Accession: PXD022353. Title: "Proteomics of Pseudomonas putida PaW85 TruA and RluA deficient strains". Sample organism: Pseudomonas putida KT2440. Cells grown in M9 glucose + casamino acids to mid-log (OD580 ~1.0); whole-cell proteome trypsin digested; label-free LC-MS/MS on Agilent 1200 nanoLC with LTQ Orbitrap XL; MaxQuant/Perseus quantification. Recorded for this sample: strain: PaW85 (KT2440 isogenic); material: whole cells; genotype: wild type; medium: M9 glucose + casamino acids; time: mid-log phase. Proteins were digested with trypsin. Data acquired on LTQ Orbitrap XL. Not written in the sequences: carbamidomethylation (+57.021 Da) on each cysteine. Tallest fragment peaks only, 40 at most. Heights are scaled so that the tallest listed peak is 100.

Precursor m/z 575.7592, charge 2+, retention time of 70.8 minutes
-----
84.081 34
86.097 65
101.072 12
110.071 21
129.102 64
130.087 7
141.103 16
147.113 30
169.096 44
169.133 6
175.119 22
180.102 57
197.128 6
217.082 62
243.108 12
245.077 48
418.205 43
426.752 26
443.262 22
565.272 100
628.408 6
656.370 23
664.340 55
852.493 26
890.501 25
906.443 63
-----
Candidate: DEGGQVFGGER - 99%
Elemental formula: C47H71N15O19
Calculated monoisotopic mass: 1149.5051 Da
Precursor mass error: -1.1 ppm
Cleavages seen: 5 of 10
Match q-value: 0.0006
Species: Pseudomonas putida
Neutral mass: 1149.504 Da
Order not shown by the fragments: D1-E2, G3-Q5, G8-E10
Assignments: {"imm. Q": 101.072, "y1": 175.119, "a2": 217.082, "internal GGQ": 243.108, "b2": 245.077, "y4": 418.205, "y5": 565.272, "y6": 664.340, "y9": 906.443}